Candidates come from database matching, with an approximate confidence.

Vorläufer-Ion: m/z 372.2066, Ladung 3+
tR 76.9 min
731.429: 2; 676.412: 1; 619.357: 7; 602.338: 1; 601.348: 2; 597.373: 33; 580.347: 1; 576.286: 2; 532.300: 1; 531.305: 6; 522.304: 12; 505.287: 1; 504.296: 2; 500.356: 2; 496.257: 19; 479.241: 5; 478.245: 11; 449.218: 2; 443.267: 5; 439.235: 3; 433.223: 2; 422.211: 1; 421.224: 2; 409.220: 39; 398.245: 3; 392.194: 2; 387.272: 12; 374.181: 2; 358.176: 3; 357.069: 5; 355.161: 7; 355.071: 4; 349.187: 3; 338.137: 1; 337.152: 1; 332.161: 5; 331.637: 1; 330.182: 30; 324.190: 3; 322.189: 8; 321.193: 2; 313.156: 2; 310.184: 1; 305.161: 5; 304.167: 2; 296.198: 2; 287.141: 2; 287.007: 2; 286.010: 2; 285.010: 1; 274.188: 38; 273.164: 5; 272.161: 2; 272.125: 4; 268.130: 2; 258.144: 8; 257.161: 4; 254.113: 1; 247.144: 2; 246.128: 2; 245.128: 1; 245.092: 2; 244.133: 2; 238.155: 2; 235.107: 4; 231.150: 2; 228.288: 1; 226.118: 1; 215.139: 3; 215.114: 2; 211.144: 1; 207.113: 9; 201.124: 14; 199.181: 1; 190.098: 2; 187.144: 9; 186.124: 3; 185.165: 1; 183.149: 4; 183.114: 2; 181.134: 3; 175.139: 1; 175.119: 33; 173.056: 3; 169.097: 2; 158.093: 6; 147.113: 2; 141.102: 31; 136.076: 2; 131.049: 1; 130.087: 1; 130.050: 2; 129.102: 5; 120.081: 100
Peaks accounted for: 175.119 (y1 +R), 322.189 (y2 +F), 409.220 (y3 +S), 522.304 (y4 +L), 619.357 (y5 +P), 310.184 (y5^2), 349.187 (b2 +K(cam)Y), 496.257 (b3 +F), 158.093 (y1-17), 305.161 (y2-17), 392.194 (y3-17), 504.296 (y4-18), 601.348 (y5-18), 332.161 (b2-17), 478.245 (b3-18), 576.286 (b4-17), 321.193 (a2), 183.114 (int LS-18), 183.149 (int PL-28), 201.124 (int LS), 207.113 (int SF-28), 211.144 (int PL), 235.107 (int SF), 245.128 (int FP), 120.081 (imm(F)), 136.076 (imm(Y))
Ranked matches:
* K(cam)YFPLSFR (0.70)
* (cam)-KYFPLSFR (0.15)

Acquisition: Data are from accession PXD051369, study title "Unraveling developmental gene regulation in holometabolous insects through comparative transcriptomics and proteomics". Sample origin: Bombyx mori. The sample: material: whole animal; time: egg, freshly laid (white); stage: egg. The digestion used trypsin. Instrument and fragmentation method: Orbitrap Exploris 480, HCD.